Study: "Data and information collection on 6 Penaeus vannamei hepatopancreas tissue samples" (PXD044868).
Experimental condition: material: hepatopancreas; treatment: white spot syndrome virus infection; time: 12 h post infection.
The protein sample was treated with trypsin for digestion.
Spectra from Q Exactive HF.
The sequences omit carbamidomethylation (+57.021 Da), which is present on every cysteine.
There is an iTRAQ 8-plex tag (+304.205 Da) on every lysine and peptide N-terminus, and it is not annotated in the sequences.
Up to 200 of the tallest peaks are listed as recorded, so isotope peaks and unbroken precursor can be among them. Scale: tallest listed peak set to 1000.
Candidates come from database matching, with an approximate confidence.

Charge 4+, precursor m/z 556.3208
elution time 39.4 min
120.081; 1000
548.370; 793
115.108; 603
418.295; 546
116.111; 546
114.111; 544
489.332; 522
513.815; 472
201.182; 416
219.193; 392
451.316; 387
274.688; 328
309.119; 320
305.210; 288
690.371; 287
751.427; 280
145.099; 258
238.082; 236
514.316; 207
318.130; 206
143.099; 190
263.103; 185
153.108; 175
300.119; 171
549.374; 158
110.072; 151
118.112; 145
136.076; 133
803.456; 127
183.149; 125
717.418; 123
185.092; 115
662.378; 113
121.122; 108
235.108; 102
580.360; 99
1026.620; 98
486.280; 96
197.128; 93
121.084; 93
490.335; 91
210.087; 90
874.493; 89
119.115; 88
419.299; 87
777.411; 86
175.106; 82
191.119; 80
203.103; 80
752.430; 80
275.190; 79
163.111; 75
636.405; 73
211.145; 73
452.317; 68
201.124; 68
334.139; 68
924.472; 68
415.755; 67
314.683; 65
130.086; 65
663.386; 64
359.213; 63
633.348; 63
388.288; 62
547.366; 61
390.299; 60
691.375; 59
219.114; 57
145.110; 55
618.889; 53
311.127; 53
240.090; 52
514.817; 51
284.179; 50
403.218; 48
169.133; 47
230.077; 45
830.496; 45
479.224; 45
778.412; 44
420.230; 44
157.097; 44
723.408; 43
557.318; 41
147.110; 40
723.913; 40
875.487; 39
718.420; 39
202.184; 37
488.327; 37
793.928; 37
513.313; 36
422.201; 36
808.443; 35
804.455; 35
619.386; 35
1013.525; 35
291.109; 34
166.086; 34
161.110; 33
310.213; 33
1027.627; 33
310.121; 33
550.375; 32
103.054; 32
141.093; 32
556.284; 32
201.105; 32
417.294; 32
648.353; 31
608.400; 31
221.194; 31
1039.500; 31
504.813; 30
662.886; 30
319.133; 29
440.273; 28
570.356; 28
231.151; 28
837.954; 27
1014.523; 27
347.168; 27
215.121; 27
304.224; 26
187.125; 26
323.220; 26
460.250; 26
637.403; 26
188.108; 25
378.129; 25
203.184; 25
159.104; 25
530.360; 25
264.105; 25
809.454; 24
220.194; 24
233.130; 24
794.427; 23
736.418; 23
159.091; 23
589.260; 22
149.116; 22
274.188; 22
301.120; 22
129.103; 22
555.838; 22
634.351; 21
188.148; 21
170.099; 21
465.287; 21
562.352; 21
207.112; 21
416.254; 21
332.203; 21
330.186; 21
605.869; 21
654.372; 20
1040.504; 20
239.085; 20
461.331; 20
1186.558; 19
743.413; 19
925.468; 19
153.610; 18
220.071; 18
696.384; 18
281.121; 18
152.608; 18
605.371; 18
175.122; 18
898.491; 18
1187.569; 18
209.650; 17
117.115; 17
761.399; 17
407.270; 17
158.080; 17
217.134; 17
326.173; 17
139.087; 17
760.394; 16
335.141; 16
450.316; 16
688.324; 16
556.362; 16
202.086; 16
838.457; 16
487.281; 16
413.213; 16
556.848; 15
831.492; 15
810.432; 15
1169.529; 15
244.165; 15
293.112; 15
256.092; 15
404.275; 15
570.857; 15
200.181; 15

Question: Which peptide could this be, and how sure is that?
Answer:
- IAFDFDKNDPK, almost certain, 99%

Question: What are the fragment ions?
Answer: y2 548.370; tag reporter 115.108; b1 418.295; tag reporter 116.111; tag reporter 114.111; b2 489.332; y1 451.316; y2^2 274.688; cleaved tag 305.210; b4 751.427; y2 M+1 549.374; tag reporter 118.112; internal-DKN 662.378; tag reporter 121.122; b2 M+1 490.335; tag reporter 119.115; b1 M+1 419.299; b4 M+1 752.430; y2^2 M+1 275.190; b3 636.405; y1 M+1 452.317; internal-AFD 334.139; internal-DKN M+1 663.386; a1 390.299; b7^2 723.408; b7^2 M+1 723.913; y8^2 793.928; b6 1013.525; y2 M+2 550.375; a3 608.400; b9^2 837.954; b6 M+1 1014.523; b3 M+1 637.403; internal-DFD 378.129; y2-H2O 530.360; y8^2 M+1 794.427; y7^2 736.418; y3^2 332.203; y5^2 M+1 605.869; y6-NH3^2 654.372; a2 461.331; y5^2 605.371; b5 898.491; tag reporter 117.115; internal-AFD M+1 335.141; b9^2 M+1 838.457; internal-DFDK 810.432

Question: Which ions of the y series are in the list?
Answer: y1, y2, y3, y5, y7 and y8.

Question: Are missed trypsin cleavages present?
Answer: Missed cleavage count: 1; located after K7.